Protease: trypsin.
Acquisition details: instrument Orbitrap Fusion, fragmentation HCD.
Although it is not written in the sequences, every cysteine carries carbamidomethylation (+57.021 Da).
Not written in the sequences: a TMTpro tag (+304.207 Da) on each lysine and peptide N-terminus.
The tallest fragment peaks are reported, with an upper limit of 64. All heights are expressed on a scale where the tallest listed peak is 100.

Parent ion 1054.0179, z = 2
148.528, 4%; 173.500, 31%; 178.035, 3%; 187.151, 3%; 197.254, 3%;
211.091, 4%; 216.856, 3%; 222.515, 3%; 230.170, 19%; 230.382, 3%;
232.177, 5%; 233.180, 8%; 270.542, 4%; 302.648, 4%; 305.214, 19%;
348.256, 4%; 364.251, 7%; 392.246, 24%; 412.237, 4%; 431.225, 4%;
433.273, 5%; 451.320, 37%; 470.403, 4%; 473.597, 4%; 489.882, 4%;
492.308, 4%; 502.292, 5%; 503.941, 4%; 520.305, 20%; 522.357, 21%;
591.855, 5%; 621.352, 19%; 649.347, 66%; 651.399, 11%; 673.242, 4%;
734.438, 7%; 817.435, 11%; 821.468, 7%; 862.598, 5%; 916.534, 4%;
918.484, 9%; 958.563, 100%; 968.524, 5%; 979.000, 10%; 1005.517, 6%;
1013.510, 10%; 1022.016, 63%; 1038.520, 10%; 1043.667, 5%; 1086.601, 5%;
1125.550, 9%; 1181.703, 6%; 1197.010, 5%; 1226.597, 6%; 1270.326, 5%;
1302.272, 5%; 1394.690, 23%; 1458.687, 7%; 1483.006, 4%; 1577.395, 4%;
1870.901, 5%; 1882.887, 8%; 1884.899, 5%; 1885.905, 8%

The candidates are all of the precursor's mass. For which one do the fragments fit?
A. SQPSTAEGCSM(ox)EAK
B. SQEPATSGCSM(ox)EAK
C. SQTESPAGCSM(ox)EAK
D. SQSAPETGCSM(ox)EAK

Answer: B (SQEPATSGCSM(ox)EAK). Looking at matched b and y ions, we get 6 for A, 10 for B, 7 for C and 6 for D.

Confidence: 99%
Ions assigned:
y1: 451.320
y2: 522.357
y3: 651.399
y11: 1458.687
b1: 392.246
b2: 520.305
b3: 649.347
b5: 817.435
b6: 918.484
b7: 1005.517
y4-CH4SO: 734.438
y5-CH4SO: 821.468
y7-CH4SO: 1038.520
y8-CH4SO: 1125.550
y9-CH4SO: 1226.597
y11-CH4SO: 1394.690
b2-H2O: 502.292
a1: 364.251
a2: 492.308
a3: 621.352
parent-CH4SO^2: 1022.016
intact tag: 305.214